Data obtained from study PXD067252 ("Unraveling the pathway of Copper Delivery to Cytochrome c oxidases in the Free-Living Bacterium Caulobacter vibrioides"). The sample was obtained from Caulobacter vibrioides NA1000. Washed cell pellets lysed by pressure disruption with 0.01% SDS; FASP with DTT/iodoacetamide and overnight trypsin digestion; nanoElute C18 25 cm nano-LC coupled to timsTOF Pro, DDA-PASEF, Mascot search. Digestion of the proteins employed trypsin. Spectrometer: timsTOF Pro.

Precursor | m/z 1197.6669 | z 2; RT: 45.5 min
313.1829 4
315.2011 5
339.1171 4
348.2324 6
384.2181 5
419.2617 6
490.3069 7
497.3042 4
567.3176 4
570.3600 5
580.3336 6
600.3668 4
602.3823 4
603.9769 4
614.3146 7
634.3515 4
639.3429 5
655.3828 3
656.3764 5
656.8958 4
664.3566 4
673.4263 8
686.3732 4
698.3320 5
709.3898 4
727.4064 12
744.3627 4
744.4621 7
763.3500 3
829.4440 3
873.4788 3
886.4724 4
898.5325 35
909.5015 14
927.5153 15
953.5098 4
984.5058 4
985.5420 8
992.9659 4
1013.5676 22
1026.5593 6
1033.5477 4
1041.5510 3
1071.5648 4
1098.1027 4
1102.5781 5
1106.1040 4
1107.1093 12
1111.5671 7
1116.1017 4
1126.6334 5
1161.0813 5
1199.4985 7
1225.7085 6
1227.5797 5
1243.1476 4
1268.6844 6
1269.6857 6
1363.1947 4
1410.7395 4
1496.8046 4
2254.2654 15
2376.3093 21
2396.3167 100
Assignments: y10 at 898.5325; y11 at 1013.5676; b10 at 927.5153; b10-H2O at 909.5015; b8 at 727.4064; y7 at 673.4263; y8 at 744.4621; b14 at 1268.6844; b14 iso1 at 1269.6857; y13 at 1225.7085; y12 at 1126.6334; b16 at 1496.8046; b6 at 497.3042; y6 at 602.3823; b8-H2O at 709.3898; b12 at 1041.5510
Putative peptide: IAGLAATETVGGQVLDPGAALAASLK
Confidence in the match: 0.90
Close rivals: none
Modifications: none; Chemical formula: C105H180N28O35; Calculated monoisotopic mass: 2393.3166 Da; Precursor mass error: +1.1 ppm; Backbone bonds with an ion: 11 of 25; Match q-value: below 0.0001; Organism: Caulobacter vibrioides; Observed mass: 2393.319 Da; Order taken from the database: I1-A6, T7-E8, T9-V10, P17-G18, L21-K26